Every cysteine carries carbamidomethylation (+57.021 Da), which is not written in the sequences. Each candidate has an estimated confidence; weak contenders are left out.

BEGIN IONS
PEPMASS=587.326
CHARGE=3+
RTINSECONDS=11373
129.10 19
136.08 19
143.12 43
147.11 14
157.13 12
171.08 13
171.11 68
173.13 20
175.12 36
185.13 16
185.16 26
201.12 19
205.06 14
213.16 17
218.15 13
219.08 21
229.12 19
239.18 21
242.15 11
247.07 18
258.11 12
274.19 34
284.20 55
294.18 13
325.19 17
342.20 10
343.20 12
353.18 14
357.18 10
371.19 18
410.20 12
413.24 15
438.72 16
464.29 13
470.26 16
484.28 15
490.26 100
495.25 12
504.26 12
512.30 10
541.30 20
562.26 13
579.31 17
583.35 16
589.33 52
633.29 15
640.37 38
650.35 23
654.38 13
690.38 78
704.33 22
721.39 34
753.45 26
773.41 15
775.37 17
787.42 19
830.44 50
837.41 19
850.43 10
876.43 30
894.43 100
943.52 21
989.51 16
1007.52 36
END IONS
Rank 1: VALVEAGIIGM(+15.99)TVSEVR
Probability correct: 0.99
Bond coverage: 13 of 16; Residues the ladder does not order: V1-A2, V4-E5, S14-E15
Fragment matches: 143.12 -> a2; 157.13 -> int. AL-CO; 171.11 -> b2; 173.13 -> int. TV-CO; 175.12 -> y1; 185.13 -> int. AL; 185.16 -> int. LV-CO; 201.12 -> int. TV; 205.06 -> int. GM(+15.99); 213.16 -> int. LV; 229.12 -> int. VE; 242.15 -> int. AGI; 258.11 -> int. EAG; 274.19 -> y2; 284.20 -> b3; 342.20 -> int. LVE; 357.18 -> int. VEAG; 371.19 -> int. EAGI; 410.20 -> y7-H2O++; 413.24 -> int. ALVE; 438.72 -> y8-H2O++; 490.26 -> y4; 495.25 -> y9-H2O++; 504.26 -> y9++; 512.30 -> b5; 583.35 -> b6; 589.33 -> y5; 640.37 -> b7; 690.38 -> y6; 753.45 -> b8; 773.41 -> y7-CH4SO; 830.44 -> y8-CH4SO; 837.41 -> y7; 876.43 -> y8-H2O; 894.43 -> y8; 943.52 -> y9-CH4SO; 989.51 -> y9-H2O; 1007.52 -> y9

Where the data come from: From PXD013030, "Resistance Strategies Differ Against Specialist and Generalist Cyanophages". Sample conditions: organism: Synechococcus; treatment: uninfected. Digestion was done with trypsin. Acquisition details: instrument Q Exactive, fragmentation HCD.